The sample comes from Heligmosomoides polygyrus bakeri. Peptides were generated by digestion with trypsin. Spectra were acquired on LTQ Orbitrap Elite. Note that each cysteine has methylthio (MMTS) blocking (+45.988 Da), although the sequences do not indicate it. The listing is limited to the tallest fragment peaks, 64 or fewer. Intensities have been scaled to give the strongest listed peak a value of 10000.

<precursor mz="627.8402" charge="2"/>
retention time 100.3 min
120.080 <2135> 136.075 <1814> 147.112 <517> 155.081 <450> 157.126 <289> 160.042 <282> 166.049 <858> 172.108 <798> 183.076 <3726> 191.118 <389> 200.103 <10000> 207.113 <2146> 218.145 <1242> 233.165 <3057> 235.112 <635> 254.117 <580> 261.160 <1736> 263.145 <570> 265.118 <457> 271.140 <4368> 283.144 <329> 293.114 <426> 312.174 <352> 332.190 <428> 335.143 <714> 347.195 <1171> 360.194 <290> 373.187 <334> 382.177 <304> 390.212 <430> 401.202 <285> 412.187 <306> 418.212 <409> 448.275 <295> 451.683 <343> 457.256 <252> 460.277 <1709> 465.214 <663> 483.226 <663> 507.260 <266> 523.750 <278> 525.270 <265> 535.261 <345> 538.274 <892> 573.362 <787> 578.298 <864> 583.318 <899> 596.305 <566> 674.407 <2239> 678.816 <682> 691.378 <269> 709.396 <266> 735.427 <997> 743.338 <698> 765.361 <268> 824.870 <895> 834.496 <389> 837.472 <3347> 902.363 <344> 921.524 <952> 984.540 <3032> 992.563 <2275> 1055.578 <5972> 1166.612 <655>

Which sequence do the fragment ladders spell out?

With a charge of 2+, the precursor at m/z 627.8402 amounts to 1253.666 Da as a neutral molecule.

y series, C-terminal residue first, counted from water plus a proton (19.018):
y1 147.112: +128.094 = K
y3 347.195: +200.083 = a gap that may be A + E (this step gives no order)
y4 460.277: +113.082 = L/I
y5 573.362: +113.085 = L/I
y6 674.407: +101.045 = T
y7 837.472: +163.065 = Y
y8 984.540: +147.068 = F
y9 1055.578: +71.038 = A
Gap from the last y ion to MH+: 199.10 = a gap that may be A + Q (this step gives no order)

b fragments, read from the N-terminus, starting with one proton (1.007):
b2 200.103: +199.096 = a gap that may be A + Q (this step gives no order)
b3 271.140: +71.037 = A
b4 418.212: +147.072 = F

Reading, N- to C-terminus: <199.096>AFYTLL<200.083>K (unresolved stretches are given as masses). Mass does not tell L from I, so L stands for either.

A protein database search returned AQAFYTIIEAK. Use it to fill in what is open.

199.096: AQ, 199.096 by calculation
200.083: EA, 200.080 by calculation
The peptide's calculated mass is 1253.666 Da.

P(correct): 0.99
Explained peaks: Imm-F (120.080); Imm-Y (136.075); y(1) (147.112); a(2) (172.108); b(2)-NH3 (183.076); b(2) (200.103); b(3)-NH3 (254.117); int. YT (265.118); b(3) (271.140); y(3) (347.195); int. AFY (382.177); a(4) (390.212); int. FYT (412.187); b(4) (418.212); y(4) (460.277); int. AFYT (483.226); int. FYTI (525.270); y(5) (573.362); y(10)-H2O^2+ (583.318); y(6) (674.407); y(7) (837.472); y(8) (984.540); y(9) (1055.578); y(10)-NH3 (1166.612)